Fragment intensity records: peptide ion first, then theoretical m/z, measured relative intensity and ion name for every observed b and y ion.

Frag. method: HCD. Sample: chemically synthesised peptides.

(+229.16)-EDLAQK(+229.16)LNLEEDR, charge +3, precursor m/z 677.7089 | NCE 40
175.119 100 y1+
290.146 46 y2+
359.213 18 b1+
419.188 21 y3+
474.240 78 b2+
548.231 6 y4+
572.342 38 b6++
587.324 28 b3+
623.354 5 y8++
628.884 16 b7++
658.361 27 b4+
661.315 11 y5+
685.906 49 b8++
687.383 5 y9++
722.901 8 y10++
742.448 11 b9++
775.358 15 y6+
779.444 29 y11++
786.419 20 b5+
806.969 15 b10++
836.957 8 y12++
871.490 8 b11++
888.442 19 y7+
929.004 28 b12++
1143.677 2 b6+
1245.700 4 y8+
1373.759 2 y9+
1444.796 2 y10+

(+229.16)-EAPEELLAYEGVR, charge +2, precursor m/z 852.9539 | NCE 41
175.119 48 y1+
274.187 3 y2+
331.209 93 y3+
359.213 100 b1+
430.250 41 b2+
460.251 7 y4+
527.303 4 b3+
623.315 7 y5+
656.345 18 b4+
694.352 11 y6+
785.388 56 b5+
807.436 8 y7+
898.472 31 b6+
920.520 13 y8+
1011.556 11 b7+
1049.563 9 y9+
1082.593 7 b8+
1178.605 3 y10+
1275.658 16 y11+
1346.695 12 y12+

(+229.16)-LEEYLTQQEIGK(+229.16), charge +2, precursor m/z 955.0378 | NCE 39
343.254 50 b1+
376.276 35 y1+
433.297 100 y2+
472.297 67 b2+
546.381 58 y3+
573.340 31 y8++
601.339 98 b3+
675.424 35 y4+
764.403 89 b4+
803.482 29 y5+
877.487 62 b5+
931.541 18 y6+
978.535 25 b6+
1032.589 33 y7+
1106.593 23 b7+
1145.673 18 y8+
1234.652 15 b8+
1308.736 9 y9+
1363.694 17 b9+
1437.779 4 y10+
1476.778 5 b10+

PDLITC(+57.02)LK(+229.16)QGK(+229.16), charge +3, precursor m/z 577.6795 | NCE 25
213.087 18 b2+
326.171 32 b3+
376.276 5 y1+
433.297 11 y2+
439.255 11 b4+
459.810 21 y4++
516.352 12 y5++
540.303 5 b5+
561.356 19 y3+
585.841 20 b8++
596.368 29 y6++
646.892 100 y7++
649.871 7 b9++
678.381 1 b10++
700.333 2 b6+
703.434 36 y8++
759.976 23 y9++
813.417 2 b7+
817.489 19 y10++

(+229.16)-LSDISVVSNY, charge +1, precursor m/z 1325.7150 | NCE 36
343.254 16 b1+
430.286 9 b2+
545.313 100 b3+
658.397 26 b4+
745.429 66 b5+
844.498 24 b6+
943.566 13 b7+
1030.598 3 b8+

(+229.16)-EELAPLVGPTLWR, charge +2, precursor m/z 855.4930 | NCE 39
175.119 29 y1+
359.213 38 b1+
361.198 8 y2+
474.282 4 y3+
488.255 85 b2+
601.339 73 b3+
672.377 100 b4+
729.404 22 y6+
769.429 8 b5+
828.473 10 y7+
882.513 32 b6+
941.557 4 y8+
981.582 26 b7+
1038.603 86 b8+
1109.647 35 y10+
1222.731 21 y11+
1236.704 3 b10+
1349.788 3 b11+
1351.773 20 y12+
1535.867 5 b12+

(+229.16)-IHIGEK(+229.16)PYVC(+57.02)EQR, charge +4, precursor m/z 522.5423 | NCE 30
175.119 5 y1+
240.660 23 b2++
296.629 3 y4++
297.202 9 b3++
303.178 15 y2+
325.713 12 b4++
343.254 16 b1+
346.163 1 y5++
379.578 63 b6+++
390.234 21 b5++
411.929 11 b7+++
432.220 6 y3+
466.283 19 b8+++
476.221 30 y7++
480.313 89 b2+
499.306 10 b9+++
536.619 6 y11+++
552.650 3 b10+++
568.863 58 b6++
582.305 1 y12+++
592.251 32 y4+
593.397 2 b3+
595.664 4 b11+++
654.850 19 y8++
691.319 24 y5+
698.921 7 b8++
719.372 12 y9++
747.882 100 y10++
779.461 4 b5+
804.424 16 y11++
854.383 15 y6+
951.435 47 y7+

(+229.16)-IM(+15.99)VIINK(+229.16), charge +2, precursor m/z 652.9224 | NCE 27
343.254 100 b1+
376.276 28 y1+
490.319 48 y2+
589.358 25 b3+
603.403 65 y3+
702.442 32 b4+
716.487 47 y4+
815.555 40 y5+
929.569 12 b6+
962.591 36 y6+

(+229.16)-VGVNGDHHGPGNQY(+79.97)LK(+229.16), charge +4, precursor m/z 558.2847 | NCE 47
329.239 16 b1+
376.276 100 y1+
386.260 40 b2+
454.743 9 b7++
457.564 5 b12+++
485.328 21 b3+
489.360 59 y2+
523.272 8 b8++
551.783 22 b9++
599.371 6 b4+
628.820 2 b11++
656.393 5 b5+
685.842 4 b12++
732.389 8 y3+
771.420 46 b6+
908.479 20 b7+
1102.559 1 b9+